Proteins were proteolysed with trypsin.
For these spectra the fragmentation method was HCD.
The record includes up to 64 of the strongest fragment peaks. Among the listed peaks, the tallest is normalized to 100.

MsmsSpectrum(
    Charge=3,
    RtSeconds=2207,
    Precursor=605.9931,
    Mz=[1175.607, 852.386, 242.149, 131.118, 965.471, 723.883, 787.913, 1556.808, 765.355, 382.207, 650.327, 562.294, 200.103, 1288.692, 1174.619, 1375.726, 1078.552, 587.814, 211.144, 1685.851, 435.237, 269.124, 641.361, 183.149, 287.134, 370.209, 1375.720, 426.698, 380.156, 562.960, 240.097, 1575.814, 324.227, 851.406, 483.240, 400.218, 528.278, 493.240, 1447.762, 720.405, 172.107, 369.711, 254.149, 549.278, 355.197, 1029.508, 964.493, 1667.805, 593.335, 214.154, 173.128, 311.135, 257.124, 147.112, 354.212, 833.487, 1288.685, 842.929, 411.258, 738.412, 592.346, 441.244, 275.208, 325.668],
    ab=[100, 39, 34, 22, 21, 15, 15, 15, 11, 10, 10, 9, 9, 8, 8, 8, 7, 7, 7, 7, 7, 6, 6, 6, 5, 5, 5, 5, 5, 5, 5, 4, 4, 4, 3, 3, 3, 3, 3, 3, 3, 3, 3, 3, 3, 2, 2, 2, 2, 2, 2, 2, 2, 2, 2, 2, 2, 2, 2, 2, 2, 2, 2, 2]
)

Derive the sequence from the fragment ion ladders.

The precursor appears at m/z 605.9931 with charge 3+; its neutral mass is 1814.957 Da.

y ions, from the C-terminus, starting at water plus a proton (19.018):
y1 147.112: +128.094 = K
y2 275.208: +128.096 = K
y3 435.237: +160.029 = C(+57.02)
y4 549.278: +114.041 = N
y5 650.327: +101.049 = T
y6 765.355: +115.028 = tentatively D
y7 852.386: +87.031 = S
y8 965.471: +113.085 = L/I
y9 1078.552: +113.081 = L/I
y10 1175.607: +97.055 = P
y11 1288.692: +113.085 = L/I
y12 1375.726: +87.034 = S
From the final y ion to the full peptide (MH+): 440.24 = residues not identified by this step

b series from the N-terminal end, starting value H+ (1.007):
b2 242.149: +241.142 = a gap (could be L/I + Q, in either order)
b3 370.209: +128.060 = Q
b4 441.244: +71.035 = A
b5 528.278: +87.034 = S
b6 641.361: +113.083 = L/I
b7 738.412: +97.051 = P

The steps fix [gap 241.142]QASLPLLS[gap 115.028]TNC[Carbamidomethyl]KK, where a mass stands for residues that they leave open. I and L are not distinguished.

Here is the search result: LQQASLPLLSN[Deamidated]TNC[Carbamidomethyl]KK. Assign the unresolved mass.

241.142 Da is LQ, whose residues add up to 241.143.
115.028 Da is N[Deamidated], whose residues add up to 115.027.
The peptide's calculated mass is 1814.956 Da.

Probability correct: 99%
Fragment matches:
y1 147.112
y2 275.208
y3 435.237
y4 549.278
y5 650.327
y5++ 325.668
y6 765.355
y7 852.386
y7++ 426.698
y8 965.471
y8++ 483.240
y9 1078.552
y10 1175.607
y11 1288.692
y12 1375.726
y13++ 723.883
y14++ 787.913
b2 242.149
b3 370.209
b4 441.244
b5 528.278
b6 641.361
b7 738.412
y14-H2O 1556.808
y15-NH3 1685.851
y15-H2O++ 842.929
b7-H2O 720.405
b8-H2O 833.487
a2 214.154
internal-QA-CO 172.107
internal-LP-CO 183.149
internal-QA 200.103
internal-LP 211.144
internal-QQ 257.124
internal-QAS-H2O 269.124
internal-QAS 287.134
internal-LPL 324.227
internal-QASL 400.218
internal-SLPL 411.258